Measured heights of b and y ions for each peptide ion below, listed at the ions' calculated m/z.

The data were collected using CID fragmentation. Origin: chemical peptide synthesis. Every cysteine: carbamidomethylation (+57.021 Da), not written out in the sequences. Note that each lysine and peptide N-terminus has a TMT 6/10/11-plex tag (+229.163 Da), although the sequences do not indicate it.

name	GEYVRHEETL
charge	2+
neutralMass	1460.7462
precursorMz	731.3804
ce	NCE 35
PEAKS
mz[233.150]=1 = y2+
mz[287.192]=6 = b1+
mz[416.234]=32 = b2+
mz[417.737]=30 = b5++
mz[442.235]=2 = y7++
mz[486.267]=24 = b6++
mz[550.788]=42 = b7++
mz[579.298]=30 = b3+
mz[615.309]=100 = b8++
mz[628.294]=32 = y5+
mz[665.833]=35 = b9++
mz[678.366]=34 = b4+
mz[784.395]=15 = y6+
mz[834.467]=43 = b5+
mz[883.463]=12 = y7+
mz[971.526]=4 = b6+
mz[1046.526]=37 = y8+
mz[1100.569]=2 = b7+
mz[1175.569]=7 = y9+
mz[1229.611]=2 = b8+

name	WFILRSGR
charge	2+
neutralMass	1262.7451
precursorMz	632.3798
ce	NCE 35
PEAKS
mz[319.172]=12 = y3+
mz[416.250]=50 = b1+
mz[473.297]=50 = b5++
mz[475.274]=12 = y4+
mz[545.324]=100 = b7++
mz[563.318]=38 = b2+
mz[588.358]=50 = y5+
mz[676.402]=50 = b3+
mz[701.442]=12 = y6+
mz[789.486]=50 = b4+
mz[848.510]=38 = y7+
mz[945.587]=12 = b5+
mz[1089.641]=38 = b7+

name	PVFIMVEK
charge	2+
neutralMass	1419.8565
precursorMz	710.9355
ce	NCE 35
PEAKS
mz[327.223]=2 = b1+
mz[376.276]=80 = y1+
mz[426.291]=62 = b2+
mz[498.293]=2 = y6++
mz[505.318]=45 = y2+
mz[573.360]=94 = b3+
mz[604.387]=54 = y3+
mz[686.444]=84 = b4+
mz[735.427]=100 = y4+
mz[817.484]=63 = b5+
mz[848.511]=78 = y5+
mz[916.553]=38 = b6+
mz[995.580]=94 = y6+
mz[1045.595]=57 = b7+
mz[1094.648]=14 = y7+

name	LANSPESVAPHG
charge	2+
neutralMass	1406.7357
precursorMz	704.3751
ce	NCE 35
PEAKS
mz[213.098]=4 = y2+
mz[310.151]=21 = y3+
mz[343.254]=5 = b1+
mz[381.188]=5 = y4+
mz[414.291]=4 = b2+
mz[440.712]=2 = y9++
mz[480.257]=2 = y5+
mz[497.733]=4 = y10++
mz[528.334]=5 = b3+
mz[533.252]=2 = y11++
mz[567.289]=10 = y6+
mz[615.366]=15 = b4+
mz[666.859]=51 = b11++
mz[696.331]=1 = y7+
mz[712.419]=4 = b5+
mz[793.384]=3 = y8+
mz[841.462]=14 = b6+
mz[880.416]=2 = y9+
mz[928.494]=9 = b7+
mz[994.459]=2 = y10+
mz[1027.562]=22 = b8+
mz[1065.496]=7 = y11+
mz[1098.599]=100 = b9+

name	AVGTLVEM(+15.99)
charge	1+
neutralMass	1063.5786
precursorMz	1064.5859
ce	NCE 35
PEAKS
mz[400.276]=3 = b2+
mz[457.297]=2 = b3+
mz[558.345]=7 = b4+
mz[671.429]=16 = b5+
mz[764.386]=2 = y7+
mz[770.497]=27 = b6+
mz[899.540]=100 = b7+

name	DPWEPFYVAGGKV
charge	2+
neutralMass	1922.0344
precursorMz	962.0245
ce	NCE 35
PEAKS
mz[345.197]=31 = b1+
mz[442.250]=4 = b2+
mz[475.344]=3 = y2+
mz[532.366]=5 = y3+
mz[583.842]=1 = y9++
mz[589.387]=16 = y4+
mz[628.329]=14 = b3+
mz[648.363]=1 = y10++
mz[660.424]=25 = y5+
mz[757.372]=62 = b4+
mz[759.493]=17 = y6+
mz[789.930]=38 = y12++
mz[854.425]=3 = b5+
mz[903.485]=27 = b12++
mz[922.556]=14 = y7+
mz[1001.493]=7 = b6+
mz[1069.624]=3 = y8+
mz[1164.556]=11 = b7+
mz[1166.677]=100 = y9+
mz[1263.625]=11 = b8+
mz[1295.720]=11 = y10+
mz[1334.662]=8 = b9+
mz[1391.683]=3 = b10+
mz[1448.705]=1 = b11+
mz[1481.799]=2 = y11+
mz[1578.852]=46 = y12+

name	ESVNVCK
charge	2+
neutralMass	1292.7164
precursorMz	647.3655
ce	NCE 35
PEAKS
mz[359.213]=57 = b1+
mz[375.212]=3 = y4++
mz[376.276]=45 = y1+
mz[446.245]=49 = b2+
mz[536.306]=100 = y2+
mz[545.313]=47 = b3+
mz[635.375]=37 = y3+
mz[659.356]=56 = b4+
mz[749.418]=91 = y4+
mz[758.425]=55 = b5+
mz[848.486]=38 = y5+
mz[918.455]=32 = b6+
mz[935.518]=95 = y6+

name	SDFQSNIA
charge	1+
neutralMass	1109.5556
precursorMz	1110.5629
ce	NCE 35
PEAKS
mz[432.229]=24 = b2+
mz[579.298]=12 = b3+
mz[679.341]=7 = y6+
mz[707.356]=29 = b4+
mz[794.368]=17 = y7+
mz[908.431]=100 = b6+
mz[1021.515]=89 = b7+